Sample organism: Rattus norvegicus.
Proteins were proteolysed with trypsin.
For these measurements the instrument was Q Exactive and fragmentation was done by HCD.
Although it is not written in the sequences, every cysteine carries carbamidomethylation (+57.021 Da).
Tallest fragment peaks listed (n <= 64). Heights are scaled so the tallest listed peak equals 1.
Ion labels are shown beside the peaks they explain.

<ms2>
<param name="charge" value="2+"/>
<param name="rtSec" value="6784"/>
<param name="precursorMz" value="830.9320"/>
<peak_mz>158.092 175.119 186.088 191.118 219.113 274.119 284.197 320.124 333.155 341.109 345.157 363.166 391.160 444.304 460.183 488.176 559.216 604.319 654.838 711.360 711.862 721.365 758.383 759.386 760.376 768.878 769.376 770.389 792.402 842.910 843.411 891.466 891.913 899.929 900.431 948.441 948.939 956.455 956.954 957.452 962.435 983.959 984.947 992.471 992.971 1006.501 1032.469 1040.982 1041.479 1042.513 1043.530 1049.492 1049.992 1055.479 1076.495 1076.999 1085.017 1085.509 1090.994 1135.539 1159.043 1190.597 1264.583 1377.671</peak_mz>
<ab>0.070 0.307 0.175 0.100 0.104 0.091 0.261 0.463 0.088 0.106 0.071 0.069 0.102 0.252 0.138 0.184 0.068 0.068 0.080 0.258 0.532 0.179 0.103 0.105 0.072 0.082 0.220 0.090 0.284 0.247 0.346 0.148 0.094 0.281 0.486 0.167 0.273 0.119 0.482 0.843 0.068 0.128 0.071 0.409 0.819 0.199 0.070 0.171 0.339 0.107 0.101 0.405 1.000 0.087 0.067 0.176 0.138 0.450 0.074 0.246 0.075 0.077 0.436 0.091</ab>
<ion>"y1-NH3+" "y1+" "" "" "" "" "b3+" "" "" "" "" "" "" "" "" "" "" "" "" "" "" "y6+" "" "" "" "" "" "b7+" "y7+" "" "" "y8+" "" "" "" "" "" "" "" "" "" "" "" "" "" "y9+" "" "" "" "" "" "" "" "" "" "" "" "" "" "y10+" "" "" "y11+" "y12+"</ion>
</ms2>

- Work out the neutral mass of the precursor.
  Evaluating 2 × (m/z − 1.00728) gives 1659.849 Da.

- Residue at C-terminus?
  Residue: arginine (R).

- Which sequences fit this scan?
  #1 LGLIEEDVASSCVLR, 99%

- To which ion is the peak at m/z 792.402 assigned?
  The identity of the m/z 792.402 peak is y7+: the last 7 residues (ASSCVLR), charge 1+.

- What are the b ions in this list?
  b3 and b7.